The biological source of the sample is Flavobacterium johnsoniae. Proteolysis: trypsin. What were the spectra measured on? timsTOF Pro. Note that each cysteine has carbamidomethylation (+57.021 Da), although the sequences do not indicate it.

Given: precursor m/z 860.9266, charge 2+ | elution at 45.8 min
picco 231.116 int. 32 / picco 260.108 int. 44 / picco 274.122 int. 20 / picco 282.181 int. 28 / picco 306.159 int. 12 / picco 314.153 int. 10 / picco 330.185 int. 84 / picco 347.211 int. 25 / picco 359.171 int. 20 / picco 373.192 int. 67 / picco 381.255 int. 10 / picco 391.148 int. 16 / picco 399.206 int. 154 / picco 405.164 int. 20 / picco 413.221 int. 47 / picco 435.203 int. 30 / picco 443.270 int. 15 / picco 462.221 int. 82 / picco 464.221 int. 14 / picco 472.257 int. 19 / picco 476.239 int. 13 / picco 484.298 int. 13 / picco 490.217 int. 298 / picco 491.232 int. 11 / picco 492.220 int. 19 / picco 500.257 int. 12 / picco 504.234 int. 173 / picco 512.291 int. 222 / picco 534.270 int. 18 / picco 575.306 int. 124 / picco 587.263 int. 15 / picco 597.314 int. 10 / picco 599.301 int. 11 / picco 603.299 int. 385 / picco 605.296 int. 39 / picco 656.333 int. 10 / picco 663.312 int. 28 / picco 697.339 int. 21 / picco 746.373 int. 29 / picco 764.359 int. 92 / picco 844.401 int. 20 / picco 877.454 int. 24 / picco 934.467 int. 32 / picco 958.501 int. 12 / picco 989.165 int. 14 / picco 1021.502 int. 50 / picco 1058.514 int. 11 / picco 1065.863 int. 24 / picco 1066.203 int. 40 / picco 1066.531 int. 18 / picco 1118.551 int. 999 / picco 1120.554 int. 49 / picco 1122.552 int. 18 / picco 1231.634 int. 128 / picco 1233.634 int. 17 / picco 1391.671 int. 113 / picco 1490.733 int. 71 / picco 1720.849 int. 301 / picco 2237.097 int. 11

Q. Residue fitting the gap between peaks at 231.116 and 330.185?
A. The interval measures 99.069 and matches valine (V), residue mass 99.068.

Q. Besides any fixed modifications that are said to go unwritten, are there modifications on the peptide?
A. No modifications to list.

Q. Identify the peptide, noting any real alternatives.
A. MVVCIPSGITEVEMR (confident)

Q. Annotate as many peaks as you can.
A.
231.116,b2
260.108,int(VC)
274.122,int(CI)
306.159,y2
330.185,b3
373.192,int(VCI)
435.203,y3
462.221,a4
472.257,int(VVCI)
490.217,b4
534.270,y4
575.306,a5
603.299,b5
663.312,y5
764.359,y6
844.401,b8
934.467,y8
1021.502,y9
1118.551,y10
1231.634,y11
1391.671,y12
1490.733,y13
1720.849,prec

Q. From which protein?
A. Cell shape-determining protein MreB (mreB, A0A1B2TXW2), residues 105 to 119.

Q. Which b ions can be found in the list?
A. b2, b3, b4, b5 and b8.

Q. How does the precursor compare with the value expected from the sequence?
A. Theoretical m/z = 860.9252, thus error = +1.7 ppm.